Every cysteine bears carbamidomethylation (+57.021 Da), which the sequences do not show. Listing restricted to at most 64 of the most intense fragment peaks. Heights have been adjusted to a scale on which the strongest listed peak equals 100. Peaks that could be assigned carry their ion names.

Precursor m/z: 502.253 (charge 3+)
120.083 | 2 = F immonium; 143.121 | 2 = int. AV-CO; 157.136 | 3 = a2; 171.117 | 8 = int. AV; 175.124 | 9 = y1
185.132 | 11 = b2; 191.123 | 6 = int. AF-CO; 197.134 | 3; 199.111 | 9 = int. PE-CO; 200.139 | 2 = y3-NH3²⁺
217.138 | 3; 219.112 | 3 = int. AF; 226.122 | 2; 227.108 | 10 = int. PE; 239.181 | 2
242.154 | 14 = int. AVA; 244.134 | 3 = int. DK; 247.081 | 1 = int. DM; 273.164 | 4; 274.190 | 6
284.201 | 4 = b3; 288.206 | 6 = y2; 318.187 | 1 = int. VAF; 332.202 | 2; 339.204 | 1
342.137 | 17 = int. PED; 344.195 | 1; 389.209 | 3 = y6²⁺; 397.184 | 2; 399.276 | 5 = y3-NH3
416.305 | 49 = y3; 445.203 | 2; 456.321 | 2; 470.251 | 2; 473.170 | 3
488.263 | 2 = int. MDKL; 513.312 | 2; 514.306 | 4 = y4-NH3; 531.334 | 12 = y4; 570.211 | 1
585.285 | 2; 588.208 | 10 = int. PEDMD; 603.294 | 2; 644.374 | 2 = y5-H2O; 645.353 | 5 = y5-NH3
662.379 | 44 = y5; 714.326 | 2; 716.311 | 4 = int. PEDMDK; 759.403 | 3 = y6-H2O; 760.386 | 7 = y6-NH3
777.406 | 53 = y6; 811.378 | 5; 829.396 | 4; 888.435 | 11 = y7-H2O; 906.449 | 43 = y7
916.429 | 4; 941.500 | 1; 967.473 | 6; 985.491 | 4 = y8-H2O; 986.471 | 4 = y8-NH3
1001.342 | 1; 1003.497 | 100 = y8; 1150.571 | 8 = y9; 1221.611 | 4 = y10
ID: IAVAFPEDMDKLR
Est. probability: 99%
Backbone bonds with an ion: 11 of 12 | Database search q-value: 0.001 | Protein match: Alpha-1,4 glucan phosphorylase (PYGL, A0A671WE08) | Position in protein: 413-425 | Precursor neutral mass: 1503.737 Da | Order not fixed by the main ion series: I1-A2

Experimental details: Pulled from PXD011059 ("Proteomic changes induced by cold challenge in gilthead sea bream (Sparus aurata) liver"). The sample analysed here came from Sparus aurata. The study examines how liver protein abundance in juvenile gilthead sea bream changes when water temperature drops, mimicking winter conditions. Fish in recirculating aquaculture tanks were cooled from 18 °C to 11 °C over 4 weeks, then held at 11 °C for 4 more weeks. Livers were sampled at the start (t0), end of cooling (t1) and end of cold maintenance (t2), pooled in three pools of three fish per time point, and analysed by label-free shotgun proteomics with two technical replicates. The enzyme used for digestion was trypsin. Note that the instrument was Q-Tof Ultima.